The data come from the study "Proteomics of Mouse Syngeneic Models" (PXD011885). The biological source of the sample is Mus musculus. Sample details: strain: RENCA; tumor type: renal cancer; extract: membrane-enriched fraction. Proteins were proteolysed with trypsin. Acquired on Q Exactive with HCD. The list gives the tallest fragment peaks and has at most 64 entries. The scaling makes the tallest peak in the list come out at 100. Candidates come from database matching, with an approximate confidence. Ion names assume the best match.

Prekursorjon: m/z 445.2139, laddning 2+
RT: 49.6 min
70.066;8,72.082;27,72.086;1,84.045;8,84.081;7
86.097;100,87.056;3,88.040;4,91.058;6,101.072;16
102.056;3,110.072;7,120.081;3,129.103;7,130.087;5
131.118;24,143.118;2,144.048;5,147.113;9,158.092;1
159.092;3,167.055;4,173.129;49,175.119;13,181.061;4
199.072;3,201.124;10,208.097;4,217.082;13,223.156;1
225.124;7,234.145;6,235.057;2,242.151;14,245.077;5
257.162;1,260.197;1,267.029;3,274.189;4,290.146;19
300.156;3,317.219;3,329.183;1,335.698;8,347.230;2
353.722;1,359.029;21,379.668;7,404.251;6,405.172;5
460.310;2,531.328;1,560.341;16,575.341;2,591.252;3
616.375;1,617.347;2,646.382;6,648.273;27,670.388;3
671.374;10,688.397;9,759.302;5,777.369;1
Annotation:
* 84.045 = immonium Q-NH3
* 86.097 = immonium L/I
* 88.040 = immonium D
* 101.072 = immonium Q
* 158.092 = y1-NH3
* 159.092 = immonium W
* 175.119 = y1
* 225.124 = b2-NH3
* 242.151 = b2
* 290.146 = y2
* 379.668 = y6-H2O(2+)
* 405.172 = y3
* 591.252 = y4
* 648.273 = y5
* 759.302 = y6-NH3
Peptide matches:
- LQGWDDR, probability 99%
Mods: none | Molecular formula: C38H56N12O13 | Backbone bonds with an ion: 5 of 6 | Protein match: Protein THEM6 (Them6, Q80ZW2) | Position in protein: 123-129 | Organism: Mus musculus | Order not fixed by the main ion series: L1-Q2
Likely also present: SLQGVSGLK [z=2] - y1 147.113, b2 201.124, y2 260.197, y3 317.219, b3 329.183, y4 404.251, y6 560.341, y7 688.397